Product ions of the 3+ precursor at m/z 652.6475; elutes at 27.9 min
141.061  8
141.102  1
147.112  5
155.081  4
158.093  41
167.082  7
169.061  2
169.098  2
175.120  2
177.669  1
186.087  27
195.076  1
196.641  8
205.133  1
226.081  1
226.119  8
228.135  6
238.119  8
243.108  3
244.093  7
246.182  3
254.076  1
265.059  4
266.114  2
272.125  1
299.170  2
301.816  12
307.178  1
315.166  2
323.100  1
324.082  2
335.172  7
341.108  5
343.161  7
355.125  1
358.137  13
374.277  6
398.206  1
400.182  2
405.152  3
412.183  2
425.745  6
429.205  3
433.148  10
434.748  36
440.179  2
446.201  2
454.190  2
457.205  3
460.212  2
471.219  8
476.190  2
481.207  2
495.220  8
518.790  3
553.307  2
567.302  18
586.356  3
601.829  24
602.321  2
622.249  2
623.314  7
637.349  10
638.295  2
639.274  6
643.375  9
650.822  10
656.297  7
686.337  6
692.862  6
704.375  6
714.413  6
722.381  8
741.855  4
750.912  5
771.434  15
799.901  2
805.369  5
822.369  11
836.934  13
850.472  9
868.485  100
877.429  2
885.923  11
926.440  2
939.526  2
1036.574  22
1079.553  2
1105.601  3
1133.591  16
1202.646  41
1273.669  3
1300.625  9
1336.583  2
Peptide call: NAGDVQAPS[Phospho]PAPGAGPDKVK (0.99)
Mods: phosphorylation on S9; Molecular formula: C80H131N24O31P; Calculated monoisotopic mass: 1954.9150 Da; Bond coverage: 16 of 19; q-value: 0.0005; Protein match: Altered inheritance of mitochondria protein 21 (SMACR_03393, A0A8S8ZTY2); Residues: 202-221; Order taken from the database: N1-A2, P8-S9, P16-D17
Ion assignments: 141.10 -> AP-CO internal | 147.11 -> y1 | 155.08 -> PG internal | 158.09 -> a2 | 169.06 -> b2-NH3 | 169.10 -> AP internal | 186.09 -> b2 | 226.08 -> b3-NH3 | 226.12 -> APG internal | 228.14 -> VQ internal | 243.11 -> b3 | 244.09 -> AGD internal | 246.18 -> y2 | 265.06 -> PS[Phospho] internal | 272.13 -> GDV internal | 299.17 -> VQA internal | 341.11 -> b4-NH3 | 343.16 -> DVQ internal | 358.14 -> b4 | 374.28 -> y3 | 398.21 -> GPDK internal | 400.18 -> GDVQ internal | 425.75 -> y9-H2O++ | 433.15 -> APS[Phospho]P internal | 434.75 -> y9++ | 440.18 -> b5-NH3 | 457.21 -> b5 | 495.22 -> PGAGPD internal | 518.79 -> y11++ | 553.31 -> y12-H3PO4++ | 586.36 -> y5 | 601.83 -> y13-H3PO4++ | 637.35 -> y14-H3PO4++ | 638.30 -> b7-H2O | 639.27 -> b7-NH3 | 643.38 -> y6 | 650.82 -> y13++ | 656.30 -> b7 | 686.34 -> y14++ | 714.41 -> y7 | 741.86 -> y15-NH3++ | 750.91 -> y16-H3PO4++ | 771.43 -> y8 | 799.90 -> y16++ | 822.37 -> b9-H3PO4 | 836.93 -> y18-H3PO4++ | 850.47 -> y9-H2O | 868.49 -> y9 | 885.92 -> y18++ | 939.53 -> y10 | 1036.57 -> y11 | 1105.60 -> y12-H3PO4 | 1202.65 -> y13-H3PO4 | 1300.63 -> y13

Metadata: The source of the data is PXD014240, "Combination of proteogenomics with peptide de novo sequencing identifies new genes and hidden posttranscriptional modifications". The sample was sourced from Sordaria macrospora. Sample conditions: strain: R19027 (wild type); genotype: wild type; genome: PRJNA391581; material: mycelium; time: 7 days; medium: BMM liquid medium; method: trypsin digestion, pH 8. Protease used: trypsin.